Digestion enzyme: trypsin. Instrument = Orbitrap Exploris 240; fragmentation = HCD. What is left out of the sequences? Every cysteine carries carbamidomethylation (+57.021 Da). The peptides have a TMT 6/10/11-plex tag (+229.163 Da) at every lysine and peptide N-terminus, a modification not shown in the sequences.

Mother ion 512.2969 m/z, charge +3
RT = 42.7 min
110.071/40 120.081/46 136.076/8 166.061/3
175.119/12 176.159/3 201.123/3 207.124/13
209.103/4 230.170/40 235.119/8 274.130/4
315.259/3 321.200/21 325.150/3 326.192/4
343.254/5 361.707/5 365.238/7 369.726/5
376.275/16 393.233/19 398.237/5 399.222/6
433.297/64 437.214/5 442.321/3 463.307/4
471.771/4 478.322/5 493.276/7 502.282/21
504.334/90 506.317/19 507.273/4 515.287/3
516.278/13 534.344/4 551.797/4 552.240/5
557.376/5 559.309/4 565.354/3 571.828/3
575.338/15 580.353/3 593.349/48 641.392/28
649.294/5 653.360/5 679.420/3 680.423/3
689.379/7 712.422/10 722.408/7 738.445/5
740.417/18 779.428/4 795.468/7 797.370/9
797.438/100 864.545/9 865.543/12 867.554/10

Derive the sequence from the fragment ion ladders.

The 3+ precursor at m/z 512.2969 corresponds to a neutral mass of 1533.869 Da.

From the C-terminus, the y series, with water plus one proton (19.018) as its origin:
y1 376.275: +357.257 = K(+229.16)
y2 433.297: +57.022 = G
y3 504.334: +71.037 = A
y4 641.392: +137.058 = H
y5 738.445: +97.053 = P
y6 795.468: +57.023 = G
From: last y ion; to: whole peptide (MH+); difference: 739.41 = a stretch that the mass alone does not identify

b series, N-terminal end first, starting from the mass of a proton (1.007):
b1 393.233: +392.226 = Y with the terminal +229.16
b2 506.317: +113.084 = L/I
b3 593.349: +87.032 = S
b4 740.417: +147.068 = F
b5 797.438: +57.021 = G

Spectrum assigned to YISFGPHAGK (calc. 1533.871 Da). Telling L from I takes more than these masses.

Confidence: near certain
Peak assignments: 797.44 [b(5)], 504.33 [y(3)], 433.30 [y(2)], 593.35 [b(3)], 120.08 [Imm-F], 230.17 [whole tag], 110.07 [Imm-H], 641.39 [y(4)], 321.20 [y(4)^2], 506.32 [b(2)], 393.23 [b(1)], 740.42 [b(4)], 376.28 [y(1)], 575.34 [b(3)-H2O], 207.12 [int. PH-CO], 516.28 [b(7)^2], 712.42 [a(4)], 136.08 [Imm-Y], 235.12 [int. PH], 722.41 [b(4)-H2O], 795.47 [y(6)], 365.24 [a(1)], 738.45 [y(5)], 398.24 [y(6)^2], 478.32 [a(2)], 369.73 [y(5)^2], 209.10 [int. HA], 779.43 [b(5)-H2O], 471.77 [y(7)^2], 507.27 [b(7)-H2O^2], 551.80 [b(8)^2], 571.83 [y(9)^2], 515.29 [y(8)^2], 565.35 [a(3)], 201.12 [int. IS]